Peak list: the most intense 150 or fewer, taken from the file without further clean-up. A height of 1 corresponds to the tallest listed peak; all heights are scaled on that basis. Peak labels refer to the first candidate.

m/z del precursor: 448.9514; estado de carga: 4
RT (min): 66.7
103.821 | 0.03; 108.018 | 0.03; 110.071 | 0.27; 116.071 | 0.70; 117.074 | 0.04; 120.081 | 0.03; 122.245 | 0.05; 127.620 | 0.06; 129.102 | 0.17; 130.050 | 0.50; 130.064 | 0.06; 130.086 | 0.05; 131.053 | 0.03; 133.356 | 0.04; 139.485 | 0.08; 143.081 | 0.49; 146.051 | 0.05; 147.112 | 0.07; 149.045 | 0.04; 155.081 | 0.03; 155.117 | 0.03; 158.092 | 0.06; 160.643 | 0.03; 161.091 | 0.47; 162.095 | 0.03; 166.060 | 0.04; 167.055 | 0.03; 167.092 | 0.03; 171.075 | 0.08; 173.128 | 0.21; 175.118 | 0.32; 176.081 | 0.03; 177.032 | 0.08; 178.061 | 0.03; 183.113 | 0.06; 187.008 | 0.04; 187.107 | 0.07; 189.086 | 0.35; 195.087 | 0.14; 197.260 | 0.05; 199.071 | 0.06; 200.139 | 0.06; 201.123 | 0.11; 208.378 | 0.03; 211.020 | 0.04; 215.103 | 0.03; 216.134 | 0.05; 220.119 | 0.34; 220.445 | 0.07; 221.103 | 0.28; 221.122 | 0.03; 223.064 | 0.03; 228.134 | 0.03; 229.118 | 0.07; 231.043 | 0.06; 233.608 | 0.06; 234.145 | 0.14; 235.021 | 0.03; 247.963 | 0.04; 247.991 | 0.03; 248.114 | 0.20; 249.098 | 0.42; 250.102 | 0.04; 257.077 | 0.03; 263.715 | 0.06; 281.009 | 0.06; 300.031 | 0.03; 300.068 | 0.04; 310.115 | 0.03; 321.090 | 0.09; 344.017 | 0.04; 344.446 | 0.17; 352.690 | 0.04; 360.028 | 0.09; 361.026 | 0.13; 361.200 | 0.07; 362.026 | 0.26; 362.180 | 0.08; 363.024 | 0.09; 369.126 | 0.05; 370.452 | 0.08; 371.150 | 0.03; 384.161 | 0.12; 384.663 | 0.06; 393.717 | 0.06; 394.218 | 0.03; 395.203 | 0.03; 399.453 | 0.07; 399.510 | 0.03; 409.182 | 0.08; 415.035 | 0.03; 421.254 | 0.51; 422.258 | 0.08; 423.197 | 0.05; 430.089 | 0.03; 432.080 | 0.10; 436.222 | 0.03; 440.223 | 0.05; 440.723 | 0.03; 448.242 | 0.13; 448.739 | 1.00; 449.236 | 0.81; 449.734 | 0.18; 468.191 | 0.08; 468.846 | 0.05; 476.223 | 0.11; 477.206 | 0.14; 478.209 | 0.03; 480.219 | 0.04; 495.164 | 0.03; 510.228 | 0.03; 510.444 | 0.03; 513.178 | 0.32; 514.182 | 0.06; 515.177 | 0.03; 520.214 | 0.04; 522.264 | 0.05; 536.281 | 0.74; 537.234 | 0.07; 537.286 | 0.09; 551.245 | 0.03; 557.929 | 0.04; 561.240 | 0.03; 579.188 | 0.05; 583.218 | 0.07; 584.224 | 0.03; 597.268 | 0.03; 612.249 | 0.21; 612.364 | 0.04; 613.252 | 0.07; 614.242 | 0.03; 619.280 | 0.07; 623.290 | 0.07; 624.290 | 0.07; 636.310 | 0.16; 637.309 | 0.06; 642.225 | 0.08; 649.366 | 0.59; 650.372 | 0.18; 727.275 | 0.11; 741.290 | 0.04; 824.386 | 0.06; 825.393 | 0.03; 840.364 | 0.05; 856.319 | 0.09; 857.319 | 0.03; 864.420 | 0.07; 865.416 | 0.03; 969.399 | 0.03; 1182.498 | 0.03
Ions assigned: 110.071: H immonium | 129.102: y_1-H2O | 130.086: y_1-NH3 | 147.112: y_1 | 161.091: a_2 | 162.095: a_2 iso1 | 171.075: b_2-H2O | 189.086: b_2 | 216.134: y_2-H2O | 234.145: y_2 | 371.150: y_4²⁺ | 597.268: b_6 | 642.225: y_3 | 741.290: y_4 | 824.386: b_8 | 825.393: b_8 iso1 | 856.319: y_5 | 857.319: y_5 iso1 | 969.399: y_6
Peptide call: STVGHDLNLDVC[Glutathione]SK (40%); else something unlisted (60%)

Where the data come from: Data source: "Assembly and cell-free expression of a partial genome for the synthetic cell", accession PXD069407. Experimental condition: material: cell-free expression reaction (PURE system); time: 16 h at 37 °C; extract: tryptic digest. Digestion enzyme: trypsin. Mass spectrometer: Q Exactive.